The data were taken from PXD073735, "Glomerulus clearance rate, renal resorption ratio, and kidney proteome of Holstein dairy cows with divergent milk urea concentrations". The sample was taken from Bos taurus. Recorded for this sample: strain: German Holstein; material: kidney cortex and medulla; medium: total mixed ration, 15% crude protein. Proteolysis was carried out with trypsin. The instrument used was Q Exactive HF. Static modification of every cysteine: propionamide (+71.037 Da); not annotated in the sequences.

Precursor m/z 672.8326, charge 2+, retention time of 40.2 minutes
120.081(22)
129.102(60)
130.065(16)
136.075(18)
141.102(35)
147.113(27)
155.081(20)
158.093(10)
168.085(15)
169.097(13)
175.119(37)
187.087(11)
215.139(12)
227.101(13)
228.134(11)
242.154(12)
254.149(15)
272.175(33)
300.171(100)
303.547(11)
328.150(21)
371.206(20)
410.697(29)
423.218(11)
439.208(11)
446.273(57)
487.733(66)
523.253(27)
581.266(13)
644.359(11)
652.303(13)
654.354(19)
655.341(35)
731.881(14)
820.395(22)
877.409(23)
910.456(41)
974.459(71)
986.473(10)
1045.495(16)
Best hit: LWAPGPAAADM[+15.9949]TK, very strong
Formula: C60H93N15O18S
Calculated mass: 1343.6544 Da
Intensity explained: 59%
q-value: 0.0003
Protein match: Cytosol aminopeptidase (LAP3, P00727)
Location: 22-34
Precursor neutral mass: 1343.651 Da
Order taken from the database: L1-W2, P6-A7, A9-T12
Peaks accounted for:
120.081(22) (n/a)
129.102(60) (y1-H2O)
130.065(16) (n/a)
136.075(18) (n/a)
141.102(35) (internal AP-CO)
147.113(27) (y1)
155.081(20) (internal PG)
158.093(10) (n/a)
168.085(15) (n/a)
169.097(13) (internal AP)
175.119(37) (n/a)
187.087(11) (n/a)
215.139(12) (n/a)
227.101(13) (n/a)
228.134(11) (n/a)
242.154(12) (n/a)
254.149(15) (n/a)
272.175(33) (a2)
300.171(100) (b2)
303.547(11) (n/a)
328.150(21) (n/a)
371.206(20) (b3)
410.697(29) (y8^2)
423.218(11) (n/a)
439.208(11) (y9^2)
446.273(57) (n/a)
487.733(66) (y10^2)
523.253(27) (y11^2)
581.266(13) (y5)
644.359(11) (n/a)
652.303(13) (y6)
654.354(19) (n/a)
655.341(35) (n/a)
731.881(14) (n/a)
820.395(22) (y8)
877.409(23) (y9)
910.456(41) (n/a)
974.459(71) (y10)
986.473(10) (n/a)
1045.495(16) (y11)